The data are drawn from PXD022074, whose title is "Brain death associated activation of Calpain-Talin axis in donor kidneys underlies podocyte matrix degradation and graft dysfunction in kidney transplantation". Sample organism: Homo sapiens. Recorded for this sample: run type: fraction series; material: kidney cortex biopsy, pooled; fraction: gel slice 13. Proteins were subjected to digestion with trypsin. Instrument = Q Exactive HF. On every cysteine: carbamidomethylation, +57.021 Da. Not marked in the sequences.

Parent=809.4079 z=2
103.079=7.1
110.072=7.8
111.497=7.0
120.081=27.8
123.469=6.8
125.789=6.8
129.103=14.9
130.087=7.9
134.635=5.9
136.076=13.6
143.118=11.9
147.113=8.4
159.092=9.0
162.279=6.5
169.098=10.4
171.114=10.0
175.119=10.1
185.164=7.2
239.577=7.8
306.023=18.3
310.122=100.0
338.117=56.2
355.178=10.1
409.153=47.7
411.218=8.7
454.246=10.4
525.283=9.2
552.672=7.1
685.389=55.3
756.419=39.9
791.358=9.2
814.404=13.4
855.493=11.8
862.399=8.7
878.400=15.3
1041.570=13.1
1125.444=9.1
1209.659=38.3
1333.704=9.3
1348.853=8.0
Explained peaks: 147.113 -> y1 | 685.389 -> y6 | 756.419 -> y7 | 855.493 -> y8 | 1041.570 -> y9 | 1209.659 -> y11 | 338.117 -> b2 | 409.153 -> b3 | 862.399 -> b7 | 129.103 -> y1-18 | 130.087 -> y1-17 | 310.122 -> a2 | 143.118 -> int(VA-28) | 169.098 -> int(AP) | 171.114 -> int(VA) | 355.178 -> int(PAW) | 454.246 -> int(PAWV) | 525.283 -> int(PAWVA) | 136.076 -> imm Y | 159.092 -> imm W
Candidate sequences: {"(carb)-MYAPAWVAPEALQK": 0.85}
PTMs: carbamylation on the N-terminus
Formula: C75H112N18O20S
Error: -0.5 ppm
Protein match: Scaffold protein ILK (ILK, Q13418)
Neutral mass: 1616.801 Da